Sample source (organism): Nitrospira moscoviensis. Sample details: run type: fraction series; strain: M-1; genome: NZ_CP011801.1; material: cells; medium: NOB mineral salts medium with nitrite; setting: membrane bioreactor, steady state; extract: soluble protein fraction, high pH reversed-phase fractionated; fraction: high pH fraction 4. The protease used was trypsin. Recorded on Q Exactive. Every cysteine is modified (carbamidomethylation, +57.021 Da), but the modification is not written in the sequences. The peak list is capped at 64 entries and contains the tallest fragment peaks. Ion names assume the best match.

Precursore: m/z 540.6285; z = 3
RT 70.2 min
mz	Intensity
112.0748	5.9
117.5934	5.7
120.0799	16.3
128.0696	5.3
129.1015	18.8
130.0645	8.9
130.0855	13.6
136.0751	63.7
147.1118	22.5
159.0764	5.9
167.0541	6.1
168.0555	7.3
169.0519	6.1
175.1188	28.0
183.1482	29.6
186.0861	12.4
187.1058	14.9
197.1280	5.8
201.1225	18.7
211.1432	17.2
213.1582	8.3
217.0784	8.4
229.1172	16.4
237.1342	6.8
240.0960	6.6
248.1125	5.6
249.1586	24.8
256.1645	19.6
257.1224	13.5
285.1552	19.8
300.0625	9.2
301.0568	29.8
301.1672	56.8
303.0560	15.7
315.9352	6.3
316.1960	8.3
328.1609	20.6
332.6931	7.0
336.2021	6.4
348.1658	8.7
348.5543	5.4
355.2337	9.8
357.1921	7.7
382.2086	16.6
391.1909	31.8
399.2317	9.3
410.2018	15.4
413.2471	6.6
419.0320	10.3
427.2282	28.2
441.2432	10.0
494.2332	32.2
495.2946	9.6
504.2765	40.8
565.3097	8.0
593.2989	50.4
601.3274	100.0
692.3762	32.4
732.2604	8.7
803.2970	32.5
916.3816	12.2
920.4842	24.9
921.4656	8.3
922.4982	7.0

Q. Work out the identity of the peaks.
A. 601.3274 = y5, 301.1672 = y5²⁺, 593.2989 = b5, 504.2765 = y4, 692.3762 = b6, 494.2332 = b4, 391.1909 = y3, 175.1188 = y1, 920.4842 = b8, 201.1225 = a2, 229.1172 = b2, 565.3097 = a5, 336.2021 = int. HVV

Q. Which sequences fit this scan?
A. DLQHVVLDVPLSER
How sure: secure

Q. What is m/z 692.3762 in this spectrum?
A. m/z 692.3762: b6, the first 6 residues (DLQHVV), charge 1+.